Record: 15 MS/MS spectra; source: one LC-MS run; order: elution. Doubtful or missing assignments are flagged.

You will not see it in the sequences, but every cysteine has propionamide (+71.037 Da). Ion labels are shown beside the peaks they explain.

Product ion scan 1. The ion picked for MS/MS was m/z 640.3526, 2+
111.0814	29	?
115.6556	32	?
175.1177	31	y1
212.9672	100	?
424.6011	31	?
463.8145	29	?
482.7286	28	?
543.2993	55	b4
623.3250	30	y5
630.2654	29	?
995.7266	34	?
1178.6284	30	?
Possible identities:
- ISRWLVEYGR selected as M+1 - 0.70
- something else - 0.30

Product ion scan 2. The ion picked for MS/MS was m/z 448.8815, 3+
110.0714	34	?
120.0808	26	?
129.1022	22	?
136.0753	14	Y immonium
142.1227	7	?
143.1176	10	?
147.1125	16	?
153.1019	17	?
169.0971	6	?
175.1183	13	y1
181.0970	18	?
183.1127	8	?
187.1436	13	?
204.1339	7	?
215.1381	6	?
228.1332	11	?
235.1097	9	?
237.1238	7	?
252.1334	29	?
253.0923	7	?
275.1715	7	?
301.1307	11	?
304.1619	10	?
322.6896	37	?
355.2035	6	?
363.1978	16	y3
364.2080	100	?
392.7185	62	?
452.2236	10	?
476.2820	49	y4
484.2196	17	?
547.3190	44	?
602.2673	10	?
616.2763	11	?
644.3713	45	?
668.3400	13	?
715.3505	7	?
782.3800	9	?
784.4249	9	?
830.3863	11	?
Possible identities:
- TGGLYSCDITSR selected as M+1 - 0.65
- something else - 0.35

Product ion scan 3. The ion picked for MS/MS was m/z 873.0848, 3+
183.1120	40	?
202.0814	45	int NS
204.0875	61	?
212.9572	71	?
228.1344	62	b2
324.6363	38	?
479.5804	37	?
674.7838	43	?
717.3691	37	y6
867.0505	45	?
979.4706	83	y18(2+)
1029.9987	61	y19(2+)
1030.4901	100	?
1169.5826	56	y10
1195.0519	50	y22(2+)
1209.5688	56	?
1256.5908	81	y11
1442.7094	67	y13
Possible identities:
- LNSNETGTTQQSVSDSHLAELQEK selected as M+1 - 0.90
Modified residues: none
Species: Bos taurus

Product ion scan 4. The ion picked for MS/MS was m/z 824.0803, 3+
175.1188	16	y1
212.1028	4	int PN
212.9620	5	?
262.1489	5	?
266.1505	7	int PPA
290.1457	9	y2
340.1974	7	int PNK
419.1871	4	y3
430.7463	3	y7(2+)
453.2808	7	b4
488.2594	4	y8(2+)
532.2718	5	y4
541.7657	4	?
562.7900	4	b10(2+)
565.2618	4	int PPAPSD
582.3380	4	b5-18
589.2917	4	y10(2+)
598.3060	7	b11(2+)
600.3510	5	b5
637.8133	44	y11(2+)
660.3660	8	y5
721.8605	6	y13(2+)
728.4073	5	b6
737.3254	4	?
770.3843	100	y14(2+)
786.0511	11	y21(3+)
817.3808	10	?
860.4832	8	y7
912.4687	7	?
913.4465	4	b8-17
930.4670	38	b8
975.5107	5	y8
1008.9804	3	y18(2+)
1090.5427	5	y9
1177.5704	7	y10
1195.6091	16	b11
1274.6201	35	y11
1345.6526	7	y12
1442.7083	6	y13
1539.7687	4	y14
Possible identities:
- IPNKFQSDPPAPSDDSIKIEDR selected as M+1 - 0.99
Modified residues: none

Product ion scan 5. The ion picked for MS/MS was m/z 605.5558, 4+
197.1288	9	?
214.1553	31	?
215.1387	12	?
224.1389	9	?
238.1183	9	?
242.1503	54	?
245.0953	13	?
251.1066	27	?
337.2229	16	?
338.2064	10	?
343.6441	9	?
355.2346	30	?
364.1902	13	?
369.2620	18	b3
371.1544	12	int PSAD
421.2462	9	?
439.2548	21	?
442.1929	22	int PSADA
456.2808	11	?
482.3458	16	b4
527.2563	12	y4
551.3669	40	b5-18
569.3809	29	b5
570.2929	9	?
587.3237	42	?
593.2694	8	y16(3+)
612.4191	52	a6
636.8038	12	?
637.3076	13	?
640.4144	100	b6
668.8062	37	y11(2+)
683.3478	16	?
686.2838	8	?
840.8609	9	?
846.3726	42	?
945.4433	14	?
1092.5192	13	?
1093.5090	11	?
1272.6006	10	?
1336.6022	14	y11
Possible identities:
- RVIISAPSADAPMFVMGFNHEK selected as M+2 - 0.85
- something else - 0.15
Modified residues: none
Species: Bos taurus

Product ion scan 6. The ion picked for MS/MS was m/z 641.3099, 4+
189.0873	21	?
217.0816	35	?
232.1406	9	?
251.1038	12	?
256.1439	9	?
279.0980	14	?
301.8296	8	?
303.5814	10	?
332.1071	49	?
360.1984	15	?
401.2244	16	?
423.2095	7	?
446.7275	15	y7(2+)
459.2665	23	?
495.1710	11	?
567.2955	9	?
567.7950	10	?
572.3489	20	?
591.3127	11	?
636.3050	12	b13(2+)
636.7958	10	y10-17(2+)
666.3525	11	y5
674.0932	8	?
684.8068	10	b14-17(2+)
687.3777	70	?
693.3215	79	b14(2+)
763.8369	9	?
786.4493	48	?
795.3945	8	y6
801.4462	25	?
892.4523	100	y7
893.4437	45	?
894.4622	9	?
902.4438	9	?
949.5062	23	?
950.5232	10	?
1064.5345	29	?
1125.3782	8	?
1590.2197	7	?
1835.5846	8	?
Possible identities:
- NKEGSGDGGRAELNPWPEYINTR selected as M+2 - 0.60
- something else - 0.40

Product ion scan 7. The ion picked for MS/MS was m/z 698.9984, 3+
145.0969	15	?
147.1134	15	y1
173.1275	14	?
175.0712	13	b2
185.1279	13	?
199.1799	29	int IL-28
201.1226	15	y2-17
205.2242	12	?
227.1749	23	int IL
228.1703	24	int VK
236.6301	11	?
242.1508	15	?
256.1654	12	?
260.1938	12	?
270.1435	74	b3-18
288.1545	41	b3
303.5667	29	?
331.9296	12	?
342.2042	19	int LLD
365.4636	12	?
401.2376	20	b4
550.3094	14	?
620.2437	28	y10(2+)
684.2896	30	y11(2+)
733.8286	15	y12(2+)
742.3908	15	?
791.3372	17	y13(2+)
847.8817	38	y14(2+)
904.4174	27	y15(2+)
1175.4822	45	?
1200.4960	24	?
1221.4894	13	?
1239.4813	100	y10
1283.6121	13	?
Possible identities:
- SSILLDVKPW[Dioxidation]DDETDMAK - 0.20
- SSILLDVKPWDDETDM[Dioxidation]AK - 0.15
- something else - 0.65
The doubt is over which residue is modified.

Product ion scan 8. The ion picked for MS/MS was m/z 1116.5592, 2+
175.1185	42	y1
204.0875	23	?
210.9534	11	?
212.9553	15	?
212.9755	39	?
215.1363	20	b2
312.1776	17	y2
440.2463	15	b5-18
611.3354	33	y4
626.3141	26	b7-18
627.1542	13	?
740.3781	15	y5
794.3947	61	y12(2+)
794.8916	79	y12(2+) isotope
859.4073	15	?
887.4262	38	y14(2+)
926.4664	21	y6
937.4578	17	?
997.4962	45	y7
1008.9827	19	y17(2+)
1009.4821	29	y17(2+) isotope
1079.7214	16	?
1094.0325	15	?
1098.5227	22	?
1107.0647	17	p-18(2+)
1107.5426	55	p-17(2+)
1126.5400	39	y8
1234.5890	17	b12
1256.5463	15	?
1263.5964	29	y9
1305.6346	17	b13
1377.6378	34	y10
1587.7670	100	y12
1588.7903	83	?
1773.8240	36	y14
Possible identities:
- TLGSVGEPINHEAWEWLHR selected as M+1 - 0.99
Modified residues: none

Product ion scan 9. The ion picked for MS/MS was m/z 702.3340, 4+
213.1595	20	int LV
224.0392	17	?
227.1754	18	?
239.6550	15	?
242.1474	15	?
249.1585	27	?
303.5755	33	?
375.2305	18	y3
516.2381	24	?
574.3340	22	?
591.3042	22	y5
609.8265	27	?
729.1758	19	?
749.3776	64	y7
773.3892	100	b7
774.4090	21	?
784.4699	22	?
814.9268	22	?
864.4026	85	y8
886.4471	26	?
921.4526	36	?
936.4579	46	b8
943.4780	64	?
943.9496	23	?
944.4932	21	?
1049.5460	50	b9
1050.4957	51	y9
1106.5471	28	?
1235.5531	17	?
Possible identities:
- KLSSDEIYLVDSGGQYWDGTTDVTR selected as M+1 - 0.80
- KLSSDEIYLVDSGGQ[Deamidated]YWDGTTDVTR - 0.05
A deamidated peptide is hard to tell from a heavier isotope of the unmodified one.
Species: Bos taurus

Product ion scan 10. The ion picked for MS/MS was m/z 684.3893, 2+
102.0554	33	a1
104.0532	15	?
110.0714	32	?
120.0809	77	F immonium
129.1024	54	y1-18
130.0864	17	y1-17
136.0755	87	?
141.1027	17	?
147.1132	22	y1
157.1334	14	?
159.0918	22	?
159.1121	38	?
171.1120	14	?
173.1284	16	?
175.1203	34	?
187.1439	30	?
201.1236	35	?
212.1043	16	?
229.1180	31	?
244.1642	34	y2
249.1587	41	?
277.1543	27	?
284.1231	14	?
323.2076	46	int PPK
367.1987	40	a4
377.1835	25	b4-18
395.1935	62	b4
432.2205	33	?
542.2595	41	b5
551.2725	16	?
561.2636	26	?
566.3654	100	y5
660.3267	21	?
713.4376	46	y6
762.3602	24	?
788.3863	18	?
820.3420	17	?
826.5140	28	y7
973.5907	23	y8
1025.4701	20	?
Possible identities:
- EPS[Dehydrated]VFIFPPKPK - 0.50
- E[Dehydrated]PSVFIFPPKPK - 0.35
- something else - 0.15
The doubt is over which residue is modified.

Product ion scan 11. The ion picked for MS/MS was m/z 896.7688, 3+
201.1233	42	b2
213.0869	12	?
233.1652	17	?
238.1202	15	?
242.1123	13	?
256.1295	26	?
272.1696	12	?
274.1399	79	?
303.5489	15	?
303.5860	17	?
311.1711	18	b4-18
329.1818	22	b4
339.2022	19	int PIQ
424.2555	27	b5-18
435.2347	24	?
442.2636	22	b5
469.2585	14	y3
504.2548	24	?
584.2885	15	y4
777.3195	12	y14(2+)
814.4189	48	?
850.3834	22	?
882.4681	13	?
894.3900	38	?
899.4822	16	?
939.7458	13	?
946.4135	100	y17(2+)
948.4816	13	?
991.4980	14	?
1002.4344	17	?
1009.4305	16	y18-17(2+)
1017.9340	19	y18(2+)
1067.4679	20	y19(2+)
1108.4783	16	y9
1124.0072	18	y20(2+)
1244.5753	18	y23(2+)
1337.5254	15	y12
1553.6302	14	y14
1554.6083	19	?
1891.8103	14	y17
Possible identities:
- TVAGIIVE[Methyl]PIQSEGGDNHASDDFFR - 0.40
- something else - 0.60

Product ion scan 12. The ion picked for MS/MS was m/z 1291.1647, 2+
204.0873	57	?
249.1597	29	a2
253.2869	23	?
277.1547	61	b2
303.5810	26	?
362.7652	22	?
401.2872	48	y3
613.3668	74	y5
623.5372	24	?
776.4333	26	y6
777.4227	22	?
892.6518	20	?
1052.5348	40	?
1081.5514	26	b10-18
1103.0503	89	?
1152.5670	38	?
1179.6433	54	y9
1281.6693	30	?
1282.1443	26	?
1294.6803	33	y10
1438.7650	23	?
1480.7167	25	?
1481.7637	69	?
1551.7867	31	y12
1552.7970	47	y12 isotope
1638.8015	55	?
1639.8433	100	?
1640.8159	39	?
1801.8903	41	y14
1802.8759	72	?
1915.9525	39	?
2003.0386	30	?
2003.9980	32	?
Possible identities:
- LYVTTSLYSAWDKQFYPDLIR selected as M+2 - 0.90
Modified residues: none
Species: Bos taurus

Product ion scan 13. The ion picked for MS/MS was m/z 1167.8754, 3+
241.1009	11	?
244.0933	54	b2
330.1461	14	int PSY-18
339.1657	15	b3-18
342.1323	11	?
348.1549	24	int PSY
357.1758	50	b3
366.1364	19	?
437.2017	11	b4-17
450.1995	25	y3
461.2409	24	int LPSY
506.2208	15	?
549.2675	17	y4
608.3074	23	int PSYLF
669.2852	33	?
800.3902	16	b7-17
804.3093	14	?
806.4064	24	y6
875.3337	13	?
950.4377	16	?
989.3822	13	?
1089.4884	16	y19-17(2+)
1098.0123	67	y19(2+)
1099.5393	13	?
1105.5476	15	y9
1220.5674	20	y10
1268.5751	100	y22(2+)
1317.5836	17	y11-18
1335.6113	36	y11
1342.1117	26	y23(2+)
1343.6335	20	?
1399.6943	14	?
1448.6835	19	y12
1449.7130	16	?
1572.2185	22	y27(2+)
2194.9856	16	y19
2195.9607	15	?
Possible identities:
- QDLPSYLFPEDPSYDANVIDDEAVKEVCEK selected as M+2 - 0.90
Modified residues: only the fixed ones
Species: Bos taurus

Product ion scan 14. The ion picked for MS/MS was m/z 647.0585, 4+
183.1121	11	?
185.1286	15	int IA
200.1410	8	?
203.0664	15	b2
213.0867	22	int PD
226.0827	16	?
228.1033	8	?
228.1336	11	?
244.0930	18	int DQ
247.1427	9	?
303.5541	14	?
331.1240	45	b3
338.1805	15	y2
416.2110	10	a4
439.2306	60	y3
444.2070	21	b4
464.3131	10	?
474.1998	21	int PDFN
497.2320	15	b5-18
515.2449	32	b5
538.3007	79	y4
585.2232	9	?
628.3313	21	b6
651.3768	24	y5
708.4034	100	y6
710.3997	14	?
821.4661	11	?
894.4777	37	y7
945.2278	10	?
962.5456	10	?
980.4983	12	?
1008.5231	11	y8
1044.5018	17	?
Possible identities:
- SDQIALPDFNAGAM[Oxidation]ENWGLVTYR selected as M+1 - 0.95
Modified residues: oxidation on M14
Species: Bos taurus

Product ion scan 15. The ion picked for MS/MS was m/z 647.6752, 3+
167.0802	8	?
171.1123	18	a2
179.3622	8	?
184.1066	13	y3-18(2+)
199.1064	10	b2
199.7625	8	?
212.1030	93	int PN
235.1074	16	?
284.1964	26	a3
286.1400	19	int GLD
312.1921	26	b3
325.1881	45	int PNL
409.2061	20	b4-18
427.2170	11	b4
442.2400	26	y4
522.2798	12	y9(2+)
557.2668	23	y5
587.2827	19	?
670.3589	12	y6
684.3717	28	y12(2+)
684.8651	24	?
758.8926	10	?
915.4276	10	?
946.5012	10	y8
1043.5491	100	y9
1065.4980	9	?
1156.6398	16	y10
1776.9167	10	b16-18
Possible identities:
- [Formyl]-LGLDFPNLPYLIDGTHK - 0.85
- something else - 0.15
Modified residues: formylation on the N-terminus

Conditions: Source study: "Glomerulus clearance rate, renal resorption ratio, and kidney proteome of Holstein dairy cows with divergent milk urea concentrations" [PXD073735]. Organism(s): Bos taurus. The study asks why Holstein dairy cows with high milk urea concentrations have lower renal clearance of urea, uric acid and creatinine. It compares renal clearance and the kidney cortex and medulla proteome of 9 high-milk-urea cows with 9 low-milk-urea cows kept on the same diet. Digestion: trypsin. Instrument for these spectra: Q Exactive HF.